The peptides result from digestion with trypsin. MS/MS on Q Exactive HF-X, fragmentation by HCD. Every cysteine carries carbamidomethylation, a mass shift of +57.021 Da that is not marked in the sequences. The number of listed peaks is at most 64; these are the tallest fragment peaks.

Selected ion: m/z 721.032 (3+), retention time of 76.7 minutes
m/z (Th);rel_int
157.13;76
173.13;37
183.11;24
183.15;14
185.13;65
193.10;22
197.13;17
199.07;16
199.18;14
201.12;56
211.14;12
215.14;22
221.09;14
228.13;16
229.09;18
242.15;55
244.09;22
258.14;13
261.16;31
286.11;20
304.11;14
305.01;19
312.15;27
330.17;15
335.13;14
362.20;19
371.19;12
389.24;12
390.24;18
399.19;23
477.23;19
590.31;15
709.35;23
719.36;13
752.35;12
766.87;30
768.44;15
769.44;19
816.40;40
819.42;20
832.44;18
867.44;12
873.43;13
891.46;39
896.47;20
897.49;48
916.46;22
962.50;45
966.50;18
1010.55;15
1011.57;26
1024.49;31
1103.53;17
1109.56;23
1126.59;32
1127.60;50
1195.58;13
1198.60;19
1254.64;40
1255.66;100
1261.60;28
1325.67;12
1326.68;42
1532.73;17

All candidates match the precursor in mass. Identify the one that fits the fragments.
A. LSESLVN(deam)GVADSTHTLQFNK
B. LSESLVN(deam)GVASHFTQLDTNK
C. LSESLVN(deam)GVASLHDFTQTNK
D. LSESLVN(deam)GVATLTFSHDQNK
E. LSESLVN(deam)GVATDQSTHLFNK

B, that is, LSESLVN(deam)GVASHFTQLDTNK.

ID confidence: 0.99
Peak annotations: 201.12 [b(2)]; 816.40 [y(15)++]; 891.46 [b(17)-H2O++]; 173.13 [a(2)]; 1024.49 [y(19)++]; 261.16 [y(2)]; 766.87 [y(14)++]; 1261.60 [y(11)]; 312.15 [b(3)-H2O]; 183.11 [b(2)-H2O]; 709.35 [y(13)++]; 399.19 [b(4)-H2O]; 916.46 [y(17)++]; 819.42 [y(7)]; 477.23 [y(4)]; 362.20 [y(3)]; 966.50 [y(8)]; 1532.73 [y(14)]; 1103.53 [y(9)]; 228.13 [internal GVA]; 590.31 [y(5)]; 330.17 [b(3)]; 304.11 [internal SES]; 258.14 [internal VAS]; 1195.58 [b(12)]; 371.19 [internal VN(deam)GV]